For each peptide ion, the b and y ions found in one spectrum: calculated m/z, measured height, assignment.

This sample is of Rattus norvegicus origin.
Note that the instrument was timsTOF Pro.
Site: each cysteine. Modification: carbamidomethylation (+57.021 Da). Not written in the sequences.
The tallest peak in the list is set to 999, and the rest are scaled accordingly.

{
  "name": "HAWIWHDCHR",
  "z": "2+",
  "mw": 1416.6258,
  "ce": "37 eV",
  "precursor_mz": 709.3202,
  "Mz": [209.103,395.183,508.267,587.235,724.294,910.374,946.432,1023.458,1209.537],
  "i": [743,999,418,444,401,282,188,410,341],
  "annotation": ["b_2","b_3","b_4","y_4","y_5","y_6","b_7","y_7","y_8"]
}

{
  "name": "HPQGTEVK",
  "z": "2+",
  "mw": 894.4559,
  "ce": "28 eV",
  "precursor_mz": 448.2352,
  "Mz": [246.181,375.224,533.293,650.289,661.352,749.358,758.404],
  "i": [791,532,410,999,251,144,474],
  "annotation": ["y_2","y_3","y_5","b_6","y_6","b_7","y_7"]
}

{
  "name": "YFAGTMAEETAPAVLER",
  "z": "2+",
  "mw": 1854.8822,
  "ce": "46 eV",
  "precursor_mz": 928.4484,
  "Mz": [304.162,311.139,382.176,417.246,439.198,516.314,540.245,587.351,671.286,684.404,742.323,755.441,856.489,871.365,985.531,1000.408,1101.456,1114.574,1172.493,1185.611,1269.546,1316.651,1340.583,1417.699,1439.651,1474.721,1545.758],
  "i": [118,262,207,279,125,104,172,72,333,999,103,552,549,138,563,87,74,412,35,469,60,80,35,49,8,84,32],
  "annotation": ["y_2","b_2","b_3","y_3","b_4","y_4","b_5","y_5","b_6","y_6","b_7","y_7","y_8","b_8","y_9","b_9","b_10","y_10","b_11","y_11","b_12","y_12","b_13","y_13","b_14","y_14","y_15"]
}

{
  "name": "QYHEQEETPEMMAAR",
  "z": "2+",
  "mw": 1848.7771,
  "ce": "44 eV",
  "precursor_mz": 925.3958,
  "Mz": [429.188,448.234,558.231,686.289,805.370,944.374,1045.422,1164.502,1292.561,1421.604],
  "i": [842,614,285,999,599,942,714,328,514,314],
  "annotation": ["b_3","y_4","b_4","b_5","y_7","b_7","b_8","y_10","y_11","y_12"]
}

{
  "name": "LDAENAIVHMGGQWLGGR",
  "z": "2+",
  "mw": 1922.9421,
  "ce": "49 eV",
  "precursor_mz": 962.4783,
  "Mz": [289.162,402.246,429.198,543.241,588.325,614.278,716.384,727.362,773.405,826.430,830.427,961.467,963.489,1098.526,1197.595,1310.679,1381.716,1624.801],
  "i": [887,474,517,525,999,689,362,784,482,439,362,370,629,508,405,181,422,413],
  "annotation": ["y_3","y_4","b_4","b_5","y_5","b_6","y_6","b_7","y_7","b_8","y_8","y_9","b_9","y_10","y_11","y_12","y_13","y_15"]
}

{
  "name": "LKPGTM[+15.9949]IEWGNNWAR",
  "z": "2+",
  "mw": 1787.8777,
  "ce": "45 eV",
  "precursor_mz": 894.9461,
  "Mz": [432.235,660.321,717.343,903.422,1032.465,1072.550,1145.549,1292.584,1547.706],
  "i": [999,746,197,718,310,943,464,647,591],
  "annotation": ["y_3","y_5","y_6","y_7","y_8","b_9","y_9","y_10","y_13"]
}